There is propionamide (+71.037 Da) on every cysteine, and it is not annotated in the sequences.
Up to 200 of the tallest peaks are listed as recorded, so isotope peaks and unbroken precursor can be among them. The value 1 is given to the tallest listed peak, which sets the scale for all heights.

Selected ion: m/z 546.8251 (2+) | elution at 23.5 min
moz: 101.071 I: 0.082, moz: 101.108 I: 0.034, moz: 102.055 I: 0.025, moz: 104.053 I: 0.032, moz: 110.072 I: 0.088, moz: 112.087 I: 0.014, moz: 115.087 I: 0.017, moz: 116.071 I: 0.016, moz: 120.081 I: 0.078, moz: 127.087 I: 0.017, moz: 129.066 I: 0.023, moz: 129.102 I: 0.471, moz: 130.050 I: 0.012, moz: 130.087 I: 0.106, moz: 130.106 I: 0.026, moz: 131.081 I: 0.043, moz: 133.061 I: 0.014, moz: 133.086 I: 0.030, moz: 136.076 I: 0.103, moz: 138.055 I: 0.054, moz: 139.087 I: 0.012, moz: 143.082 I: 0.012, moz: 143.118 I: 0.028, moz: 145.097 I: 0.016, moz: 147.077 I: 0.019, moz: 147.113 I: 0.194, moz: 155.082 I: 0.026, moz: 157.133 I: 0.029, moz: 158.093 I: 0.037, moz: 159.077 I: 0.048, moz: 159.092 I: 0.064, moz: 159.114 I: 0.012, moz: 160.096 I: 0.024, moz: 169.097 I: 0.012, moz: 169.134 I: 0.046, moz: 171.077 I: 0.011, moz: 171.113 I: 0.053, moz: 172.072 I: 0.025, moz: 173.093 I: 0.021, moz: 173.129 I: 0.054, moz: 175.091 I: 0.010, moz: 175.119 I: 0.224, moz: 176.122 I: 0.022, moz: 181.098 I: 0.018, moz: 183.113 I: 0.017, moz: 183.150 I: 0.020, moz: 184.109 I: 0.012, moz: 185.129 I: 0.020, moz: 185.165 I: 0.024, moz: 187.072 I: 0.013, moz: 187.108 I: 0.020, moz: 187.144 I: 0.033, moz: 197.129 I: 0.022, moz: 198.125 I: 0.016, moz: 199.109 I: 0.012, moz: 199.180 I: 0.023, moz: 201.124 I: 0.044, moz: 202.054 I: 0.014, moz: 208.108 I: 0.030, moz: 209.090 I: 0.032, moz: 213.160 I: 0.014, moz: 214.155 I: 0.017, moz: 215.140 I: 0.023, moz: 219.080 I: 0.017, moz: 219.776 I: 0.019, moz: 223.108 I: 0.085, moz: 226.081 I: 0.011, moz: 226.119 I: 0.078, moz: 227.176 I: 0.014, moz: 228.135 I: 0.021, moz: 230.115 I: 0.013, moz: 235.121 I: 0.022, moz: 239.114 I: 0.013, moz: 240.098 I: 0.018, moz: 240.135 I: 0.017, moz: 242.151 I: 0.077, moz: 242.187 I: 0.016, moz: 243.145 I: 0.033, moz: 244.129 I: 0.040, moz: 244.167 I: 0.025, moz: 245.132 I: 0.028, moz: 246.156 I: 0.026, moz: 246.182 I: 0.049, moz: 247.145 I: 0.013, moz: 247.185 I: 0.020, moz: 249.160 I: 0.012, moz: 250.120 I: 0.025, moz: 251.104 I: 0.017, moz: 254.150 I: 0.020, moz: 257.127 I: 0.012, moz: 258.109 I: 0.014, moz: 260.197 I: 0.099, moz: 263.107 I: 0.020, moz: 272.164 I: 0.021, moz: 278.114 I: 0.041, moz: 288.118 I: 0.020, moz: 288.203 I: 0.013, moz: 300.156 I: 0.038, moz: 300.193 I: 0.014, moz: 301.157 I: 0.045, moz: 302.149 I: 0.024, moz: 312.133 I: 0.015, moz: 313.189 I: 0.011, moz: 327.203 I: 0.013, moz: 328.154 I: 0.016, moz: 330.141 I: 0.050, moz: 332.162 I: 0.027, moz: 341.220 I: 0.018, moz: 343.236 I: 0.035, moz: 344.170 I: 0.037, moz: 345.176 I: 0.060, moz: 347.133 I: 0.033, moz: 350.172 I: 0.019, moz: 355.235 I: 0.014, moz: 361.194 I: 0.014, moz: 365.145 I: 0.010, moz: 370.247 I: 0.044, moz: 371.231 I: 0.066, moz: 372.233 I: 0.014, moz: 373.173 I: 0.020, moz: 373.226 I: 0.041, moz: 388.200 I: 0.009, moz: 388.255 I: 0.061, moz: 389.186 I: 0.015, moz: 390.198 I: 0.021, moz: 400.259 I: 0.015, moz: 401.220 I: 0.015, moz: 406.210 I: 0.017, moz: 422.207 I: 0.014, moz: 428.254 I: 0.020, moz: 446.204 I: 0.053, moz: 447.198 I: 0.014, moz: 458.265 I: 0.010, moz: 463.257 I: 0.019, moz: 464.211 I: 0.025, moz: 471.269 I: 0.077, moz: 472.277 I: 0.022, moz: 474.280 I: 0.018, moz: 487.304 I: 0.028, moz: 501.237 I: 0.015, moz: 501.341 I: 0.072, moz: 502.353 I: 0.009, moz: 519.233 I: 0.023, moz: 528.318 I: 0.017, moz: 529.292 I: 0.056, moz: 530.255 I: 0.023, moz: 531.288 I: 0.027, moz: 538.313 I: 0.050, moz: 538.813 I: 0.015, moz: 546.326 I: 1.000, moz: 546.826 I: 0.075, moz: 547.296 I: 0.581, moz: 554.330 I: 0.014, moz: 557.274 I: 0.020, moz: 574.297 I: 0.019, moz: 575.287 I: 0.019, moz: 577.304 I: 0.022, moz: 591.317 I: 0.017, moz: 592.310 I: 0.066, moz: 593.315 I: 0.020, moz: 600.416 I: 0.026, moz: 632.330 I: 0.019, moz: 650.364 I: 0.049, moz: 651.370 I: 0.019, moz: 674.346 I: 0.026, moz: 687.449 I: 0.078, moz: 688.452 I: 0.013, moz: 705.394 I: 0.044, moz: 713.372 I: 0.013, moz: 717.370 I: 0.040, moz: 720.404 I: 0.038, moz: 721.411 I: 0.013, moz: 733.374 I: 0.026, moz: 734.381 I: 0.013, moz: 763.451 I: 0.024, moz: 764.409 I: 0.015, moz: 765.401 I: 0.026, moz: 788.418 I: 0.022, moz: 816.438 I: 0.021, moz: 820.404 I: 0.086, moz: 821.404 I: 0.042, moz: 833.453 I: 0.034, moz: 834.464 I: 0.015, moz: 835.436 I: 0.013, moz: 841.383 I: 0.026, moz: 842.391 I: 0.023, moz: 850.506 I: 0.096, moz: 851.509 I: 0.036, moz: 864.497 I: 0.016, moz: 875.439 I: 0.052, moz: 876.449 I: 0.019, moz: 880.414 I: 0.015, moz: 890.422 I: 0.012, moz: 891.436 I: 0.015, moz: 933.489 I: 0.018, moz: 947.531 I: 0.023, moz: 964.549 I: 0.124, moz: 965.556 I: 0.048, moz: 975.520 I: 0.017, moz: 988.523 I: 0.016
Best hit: KNYSVIQLK (prob. 0.99)
Chemical formula: C50H85N13O14
Precursor error: +1.6 ppm
Matched intensity: 29%
Bond coverage: 7 of 8
Neutral mass: 1091.636 Da
Interpreted peaks: 101.071 (imm Q), 101.108 (a_1), 129.102 (y_1-H2O), 130.087 (y_1-NH3), 130.106 (y_1-H2O 13C), 136.076 (imm Y), 147.113 (y_1), 226.119 (b_2-NH3), 242.187 (y_2-H2O), 243.145 (b_2), 260.197 (y_2), 300.193 (int. SVI), 332.162 (int. YSV-H2O), 341.220 (int. VIQ), 347.133 (int. NYS-H2O), 350.172 (int. YSV), 355.235 (int. IQL), 365.145 (int. NYS), 370.247 (y_3-H2O), 371.231 (y_3-NH3), 372.233 (y_3-NH3 13C), 388.200 (b_3-H2O), 388.255 (y_3), 389.186 (b_3-NH3), 406.210 (b_3), 428.254 (int. SVIQ), 463.257 (int. YSVI), 501.341 (y_4), 538.313 (parent-NH3 2+), 538.813 (parent-NH3 2+ 13C), 546.826 (parent 2+), 574.297 (b_5-H2O), 575.287 (b_5-NH3), 592.310 (b_5), 593.315 (b_5 13C), 705.394 (b_6), 833.453 (b_7), 850.506 (y_7), 851.509 (y_7 13C), 964.549 (y_8), 965.556 (y_8 13C)

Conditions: Enzyme: trypsin. The peptides were measured on Q Exactive.